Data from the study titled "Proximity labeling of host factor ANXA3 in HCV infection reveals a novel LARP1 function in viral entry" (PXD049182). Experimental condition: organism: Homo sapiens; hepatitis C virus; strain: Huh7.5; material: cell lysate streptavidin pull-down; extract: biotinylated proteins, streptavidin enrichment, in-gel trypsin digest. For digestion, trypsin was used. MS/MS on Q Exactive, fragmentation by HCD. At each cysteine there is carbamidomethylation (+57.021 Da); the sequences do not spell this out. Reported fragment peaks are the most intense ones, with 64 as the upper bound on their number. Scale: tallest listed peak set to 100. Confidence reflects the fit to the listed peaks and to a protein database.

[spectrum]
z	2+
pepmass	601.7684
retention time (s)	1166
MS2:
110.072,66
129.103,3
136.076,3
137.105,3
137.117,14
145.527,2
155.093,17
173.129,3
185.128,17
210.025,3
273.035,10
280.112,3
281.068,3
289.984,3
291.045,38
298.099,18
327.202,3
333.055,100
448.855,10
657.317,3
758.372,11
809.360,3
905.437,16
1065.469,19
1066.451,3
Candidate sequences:
1. HCFTSNEAAR[Label:13C(6)15N(4)] | almost certain
Modifications: a heavy SILAC label on R10
Formula: C42[13C]6H73N13[15N]4O17S
Monoisotopic mass: 1201.5174 Da
Error: +4.0 ppm
Explained intensity: 41%
Bond coverage: 6 of 9
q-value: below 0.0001
From protein: tRNA (guanine(6)-N(2))-methyltransferase THUMP3 (THUMPD3, Q9BV44)
Measured neutral mass: 1201.522 Da
Peak labels: y1 at 185.128, y3 at 327.202, y6 at 657.317, y7 at 758.372, y8 at 905.437, y9 at 1065.469, b2 at 298.099, imm H at 110.072